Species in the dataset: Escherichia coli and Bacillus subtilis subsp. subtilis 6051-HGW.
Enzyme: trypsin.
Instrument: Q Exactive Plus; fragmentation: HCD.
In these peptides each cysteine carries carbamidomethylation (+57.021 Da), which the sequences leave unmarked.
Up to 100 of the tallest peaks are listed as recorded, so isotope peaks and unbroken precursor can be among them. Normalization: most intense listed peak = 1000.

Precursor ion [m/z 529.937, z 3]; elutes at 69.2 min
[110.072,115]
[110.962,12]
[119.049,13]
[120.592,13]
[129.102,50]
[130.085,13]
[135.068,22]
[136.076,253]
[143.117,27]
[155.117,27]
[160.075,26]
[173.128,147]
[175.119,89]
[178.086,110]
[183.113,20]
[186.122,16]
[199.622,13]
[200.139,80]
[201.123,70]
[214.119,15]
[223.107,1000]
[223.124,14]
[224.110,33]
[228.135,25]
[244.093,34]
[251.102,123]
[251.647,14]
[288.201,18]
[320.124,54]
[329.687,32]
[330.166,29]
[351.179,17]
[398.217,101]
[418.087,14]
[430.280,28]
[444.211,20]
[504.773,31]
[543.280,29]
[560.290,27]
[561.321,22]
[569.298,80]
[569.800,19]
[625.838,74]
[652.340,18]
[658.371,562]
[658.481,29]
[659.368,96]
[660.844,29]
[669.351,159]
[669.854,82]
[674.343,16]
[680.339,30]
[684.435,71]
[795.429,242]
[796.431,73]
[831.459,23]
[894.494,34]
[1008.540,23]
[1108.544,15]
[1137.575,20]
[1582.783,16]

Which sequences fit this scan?
SYSLENVHPMAALR
Probability correct: 0.99

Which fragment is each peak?
175.12 y1; 288.20 y2; 430.28 y4; 561.32 y5; 658.37 y6; 329.69 y6++; 795.43 y7; 398.22 y7++; 894.49 y8; 1008.54 y9; 504.77 y9++; 1137.58 y10; 569.30 y10++; 625.84 y11++; 669.35 y12++; 251.10 b2; 560.29 y10-H2O++; 660.84 y12-NH3++; 320.12 b3-H2O; 223.11 a2; 173.13 internal SL-CO; 183.11 internal SL-H2O; 186.12 internal NV-CO; 201.12 internal SL; 214.12 internal NV; 244.09 internal EN; 330.17 internal SLE; 351.18 internal NVH; 444.21 internal SLEN; 110.07 immonium H; 136.08 immonium Y; 224.11 a2 isotope; 569.80 y10++ isotope; 659.37 y6 isotope; 669.85 y12++ isotope; 796.43 y7 isotope

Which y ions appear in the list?
y1, y2, y4, y5, y6, y7, y8, y9, y10, y11 and y12.

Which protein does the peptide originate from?
Citrate synthase 2 (citZ, P39120, Bacillus subtilis), residues 82 to 95.

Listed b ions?
b2.